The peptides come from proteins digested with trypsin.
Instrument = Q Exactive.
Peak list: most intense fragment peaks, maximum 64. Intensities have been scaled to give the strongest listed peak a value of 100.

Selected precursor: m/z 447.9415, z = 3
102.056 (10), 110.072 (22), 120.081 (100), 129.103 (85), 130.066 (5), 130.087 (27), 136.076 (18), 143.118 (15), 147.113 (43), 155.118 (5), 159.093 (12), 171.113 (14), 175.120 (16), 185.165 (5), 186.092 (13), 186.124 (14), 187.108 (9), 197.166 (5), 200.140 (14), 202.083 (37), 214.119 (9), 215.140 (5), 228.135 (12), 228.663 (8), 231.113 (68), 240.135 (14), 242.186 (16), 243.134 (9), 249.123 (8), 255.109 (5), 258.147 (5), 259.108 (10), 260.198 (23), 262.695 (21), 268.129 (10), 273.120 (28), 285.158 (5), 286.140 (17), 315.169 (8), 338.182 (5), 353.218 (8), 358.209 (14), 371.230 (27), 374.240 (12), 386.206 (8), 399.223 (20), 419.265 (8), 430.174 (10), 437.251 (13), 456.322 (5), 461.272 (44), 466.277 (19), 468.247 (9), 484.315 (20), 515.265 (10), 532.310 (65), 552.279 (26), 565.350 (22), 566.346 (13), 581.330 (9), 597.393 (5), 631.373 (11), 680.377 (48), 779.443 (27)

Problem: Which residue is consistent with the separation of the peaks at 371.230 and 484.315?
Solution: A residue mass of 113.084, that of leucine or isoleucine (L/I), matches the observed gap of 113.085.

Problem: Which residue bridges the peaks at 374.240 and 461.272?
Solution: The gap amounts to 87.032; the matching residue is serine (S) at residue mass 87.032.

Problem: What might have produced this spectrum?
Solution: LKEILNVASNIK
Conf.: almost certain

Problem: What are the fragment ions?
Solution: {"147.113": "y1", "260.198": "y2", "374.240": "y3", "461.272": "y4", "532.310": "y5", "631.373": "y6", "242.186": "b2", "371.230": "b3", "484.315": "b4", "597.393": "b5", "129.103": "y1-H2O", "130.087": "y1-NH3", "258.147": "y5-NH3 2+", "353.218": "b3-H2O", "456.322": "a4", "255.109": "int(ASN-H2O)", "273.120": "int(ASN)", "285.158": "int(NVA)", "315.169": "int(SNI)", "386.206": "int(ASNI)", "102.056": "imm(E)"}

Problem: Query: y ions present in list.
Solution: y1, y2, y3, y4, y5 and y6.

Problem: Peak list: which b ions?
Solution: b2, b3, b4 and b5.